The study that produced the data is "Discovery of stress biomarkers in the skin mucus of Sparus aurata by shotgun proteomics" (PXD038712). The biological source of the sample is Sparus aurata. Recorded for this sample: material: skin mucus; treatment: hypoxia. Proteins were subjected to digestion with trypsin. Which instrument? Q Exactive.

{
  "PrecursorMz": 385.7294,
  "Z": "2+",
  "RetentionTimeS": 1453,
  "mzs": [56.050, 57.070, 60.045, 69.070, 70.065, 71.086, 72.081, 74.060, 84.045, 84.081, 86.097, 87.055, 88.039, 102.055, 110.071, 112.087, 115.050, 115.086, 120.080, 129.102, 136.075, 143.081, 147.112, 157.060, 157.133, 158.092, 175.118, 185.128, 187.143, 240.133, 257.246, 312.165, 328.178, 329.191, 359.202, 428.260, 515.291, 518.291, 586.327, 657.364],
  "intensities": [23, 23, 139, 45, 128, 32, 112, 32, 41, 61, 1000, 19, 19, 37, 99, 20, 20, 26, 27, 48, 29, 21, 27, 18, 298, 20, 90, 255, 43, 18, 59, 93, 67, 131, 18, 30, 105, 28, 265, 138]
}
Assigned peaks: 86.097 (immonium L/I) | 157.133 (a(2)) | 586.327 (y(6)) | 185.128 (b(2)) | 60.045 (immonium S) | 657.364 (y(7)) | 329.191 (y(3)) | 70.065 (immonium P) | 72.081 (immonium V) | 515.291 (y(5)) | 312.165 (y(3)-17) | 175.118 (y(1)) | 428.260 (y(4)) | 115.086 (internal AA-28) | 143.081 (internal AA) | 158.092 (y(1)-17) | 112.087 (immonium R-17)
Likeliest peptide: IAASVPGR (very strong, 99%)
Precursor mass error: -0.5 ppm
Explained intensity: 77%
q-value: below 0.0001
Protein: DnaJ homolog subfamily C member 2 (DNAJC2, A0A671YCL6)
Protein positions: 615-622
Protein's organism: Sparus aurata
Measured neutral mass: 769.444 Da
Residues whose order the peaks leave open: P6-G7